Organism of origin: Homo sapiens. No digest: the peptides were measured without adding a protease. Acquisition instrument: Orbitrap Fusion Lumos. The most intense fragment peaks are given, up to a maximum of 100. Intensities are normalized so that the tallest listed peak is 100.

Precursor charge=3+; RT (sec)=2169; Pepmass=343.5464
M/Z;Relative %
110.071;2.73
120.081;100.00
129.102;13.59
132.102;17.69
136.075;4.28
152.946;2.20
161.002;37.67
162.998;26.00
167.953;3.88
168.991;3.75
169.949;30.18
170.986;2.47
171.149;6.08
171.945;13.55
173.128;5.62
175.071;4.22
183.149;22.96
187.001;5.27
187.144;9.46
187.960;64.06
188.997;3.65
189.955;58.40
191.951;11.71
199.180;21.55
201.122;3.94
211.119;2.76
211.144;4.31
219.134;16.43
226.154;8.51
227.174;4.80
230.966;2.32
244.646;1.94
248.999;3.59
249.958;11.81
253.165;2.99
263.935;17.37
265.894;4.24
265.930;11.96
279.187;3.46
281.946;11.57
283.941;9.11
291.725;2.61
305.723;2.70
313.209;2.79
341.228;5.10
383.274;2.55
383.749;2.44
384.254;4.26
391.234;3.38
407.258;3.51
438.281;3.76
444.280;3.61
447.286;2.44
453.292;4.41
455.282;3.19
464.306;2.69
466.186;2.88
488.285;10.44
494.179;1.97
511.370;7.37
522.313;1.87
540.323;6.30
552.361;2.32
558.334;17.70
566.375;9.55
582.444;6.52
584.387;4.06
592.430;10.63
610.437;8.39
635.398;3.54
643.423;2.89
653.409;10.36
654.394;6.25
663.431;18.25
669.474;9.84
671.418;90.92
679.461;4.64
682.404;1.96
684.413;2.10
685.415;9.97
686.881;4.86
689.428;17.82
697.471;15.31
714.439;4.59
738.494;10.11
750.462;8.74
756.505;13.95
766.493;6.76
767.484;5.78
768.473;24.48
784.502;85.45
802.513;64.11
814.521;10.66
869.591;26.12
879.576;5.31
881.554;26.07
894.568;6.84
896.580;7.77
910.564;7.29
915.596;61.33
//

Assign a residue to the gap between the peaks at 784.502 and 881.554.
Difference 97.052, in line with proline (P) (residue mass 97.053).

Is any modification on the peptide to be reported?
None.

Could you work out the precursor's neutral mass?
1027.617 Da, calculated as (m/z − 1.00728) × 3.

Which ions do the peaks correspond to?
132.102 y1; 219.134 y2; 444.280 y4; 671.418 y6; 784.502 y7; 881.554 y8; 682.404 b6; 201.122 y2-H2O; 653.409 y6-H2O; 654.394 y6-NH3; 766.493 y7-H2O; 383.749 y7-H2O++; 341.228 int(LAR); 438.281 int(PLAR); 453.292 int(ARPK); 663.431 int(PLARPK); 120.081 Imm-F

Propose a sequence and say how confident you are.
FPLARPKSL 0.99

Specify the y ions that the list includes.
y1, y2, y4, y6, y7 and y8.

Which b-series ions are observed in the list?
b6.

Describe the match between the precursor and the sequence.
The expected m/z is 343.5466, making the error -0.5 ppm.

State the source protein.
Zinc finger and BTB domain-containing protein 10 (ZBTB10, Q96DT7), residues 234 to 242.